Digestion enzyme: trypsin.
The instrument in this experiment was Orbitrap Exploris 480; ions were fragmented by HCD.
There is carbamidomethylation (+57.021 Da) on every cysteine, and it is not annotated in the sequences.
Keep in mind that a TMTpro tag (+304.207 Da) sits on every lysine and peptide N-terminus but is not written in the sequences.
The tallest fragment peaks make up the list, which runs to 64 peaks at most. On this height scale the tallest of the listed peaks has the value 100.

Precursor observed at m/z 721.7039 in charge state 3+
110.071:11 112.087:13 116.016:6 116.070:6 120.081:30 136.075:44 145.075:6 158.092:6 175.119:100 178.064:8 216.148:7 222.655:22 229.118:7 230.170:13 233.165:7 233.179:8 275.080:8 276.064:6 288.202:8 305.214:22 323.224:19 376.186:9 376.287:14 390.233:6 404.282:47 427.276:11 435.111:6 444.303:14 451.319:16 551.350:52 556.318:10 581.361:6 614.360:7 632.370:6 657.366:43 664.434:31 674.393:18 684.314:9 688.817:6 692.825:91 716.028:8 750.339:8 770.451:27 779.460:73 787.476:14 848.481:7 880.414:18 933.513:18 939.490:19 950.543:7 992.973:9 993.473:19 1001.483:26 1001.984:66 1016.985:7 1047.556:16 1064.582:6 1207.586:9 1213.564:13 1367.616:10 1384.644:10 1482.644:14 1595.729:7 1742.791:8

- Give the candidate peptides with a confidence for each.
  1. VFLDCCNYITELRR | firm

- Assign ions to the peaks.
  175.119 y1 +R
444.303 y3 +LR
222.655 y3++
674.393 y5 +TE
787.476 y6 +I
950.543 y7 +Y
1064.582 y8 +N
1384.644 y10 +CC
692.825 y10++
750.339 y11++ +D
880.414 y13++ +FL
404.282 b1 +V
551.350 b2 +F
664.434 b3 +L
779.460 b4 +D
939.490 b5 +C
1213.564 b7 +CN
158.092 y1-NH3
427.276 y3-NH3
556.318 y4-NH3
657.366 y5-NH3
770.451 y6-NH3
933.513 y7-NH3
1047.556 y8-NH3
1207.586 y9-NH3
1367.616 y10-NH3
684.314 y10-NH3++
1482.644 y11-NH3
1595.729 y12-NH3
1742.791 y13-NH3
376.287 a1
716.028 parent-NH3+++
229.118 internal-LD
275.080 internal-CN
276.064 internal-DC
376.186 internal-FLD
435.111 internal-CCN
112.087 Imm-R-NH3
120.081 Imm-F
136.075 Imm-Y
305.214 cleaved tag

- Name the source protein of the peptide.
  Complement C3 (C3, P01024), residues 723 to 736.